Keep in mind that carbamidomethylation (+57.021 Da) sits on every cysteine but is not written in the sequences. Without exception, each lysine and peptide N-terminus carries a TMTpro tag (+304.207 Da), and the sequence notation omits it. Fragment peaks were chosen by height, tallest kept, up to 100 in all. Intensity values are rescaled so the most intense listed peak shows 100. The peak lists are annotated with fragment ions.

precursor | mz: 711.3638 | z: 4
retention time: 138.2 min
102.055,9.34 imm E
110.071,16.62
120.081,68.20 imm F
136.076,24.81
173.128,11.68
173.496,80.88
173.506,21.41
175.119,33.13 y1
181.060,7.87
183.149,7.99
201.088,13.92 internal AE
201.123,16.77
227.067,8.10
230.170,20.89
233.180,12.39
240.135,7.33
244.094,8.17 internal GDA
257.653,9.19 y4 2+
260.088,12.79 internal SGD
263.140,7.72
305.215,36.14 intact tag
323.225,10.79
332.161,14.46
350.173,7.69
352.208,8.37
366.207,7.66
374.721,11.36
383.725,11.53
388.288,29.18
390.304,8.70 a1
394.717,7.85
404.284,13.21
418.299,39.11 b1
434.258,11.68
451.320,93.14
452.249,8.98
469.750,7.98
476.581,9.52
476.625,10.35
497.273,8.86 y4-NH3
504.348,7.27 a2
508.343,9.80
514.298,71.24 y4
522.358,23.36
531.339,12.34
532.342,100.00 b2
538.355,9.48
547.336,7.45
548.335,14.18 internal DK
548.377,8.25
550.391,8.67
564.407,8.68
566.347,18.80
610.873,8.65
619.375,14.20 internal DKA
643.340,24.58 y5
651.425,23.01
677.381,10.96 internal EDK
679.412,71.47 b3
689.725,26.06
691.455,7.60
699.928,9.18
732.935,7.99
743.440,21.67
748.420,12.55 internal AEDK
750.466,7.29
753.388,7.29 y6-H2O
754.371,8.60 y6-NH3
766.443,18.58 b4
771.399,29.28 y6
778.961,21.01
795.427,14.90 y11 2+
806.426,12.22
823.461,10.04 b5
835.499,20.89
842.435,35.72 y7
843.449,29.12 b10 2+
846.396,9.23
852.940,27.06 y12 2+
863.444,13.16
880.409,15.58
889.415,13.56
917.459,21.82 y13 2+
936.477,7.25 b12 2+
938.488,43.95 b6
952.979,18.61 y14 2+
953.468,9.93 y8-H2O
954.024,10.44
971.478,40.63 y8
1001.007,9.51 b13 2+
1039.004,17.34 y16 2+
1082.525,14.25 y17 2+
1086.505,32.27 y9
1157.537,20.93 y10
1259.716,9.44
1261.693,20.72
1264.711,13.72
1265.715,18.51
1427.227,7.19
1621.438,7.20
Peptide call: LNFSGDAEDKADEAQEPLER (confident, 99%)
Modifications: only the fixed ones | Molecular formula: C109[13C]14H194N28[15N]4O44 | Calculated mass: 2841.4278 Da | Precursor mass error: -0.6 ppm | Protein match: Ribonuclease H2 subunit C (Rnaseh2c, Q9CQ18) | Location: 97-116 | Species: Mus musculus | Neutral mass: 2841.426 Da

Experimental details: The sample is from Mus musculus. Digested with trypsin. Instrument and fragmentation method: Orbitrap Fusion, HCD.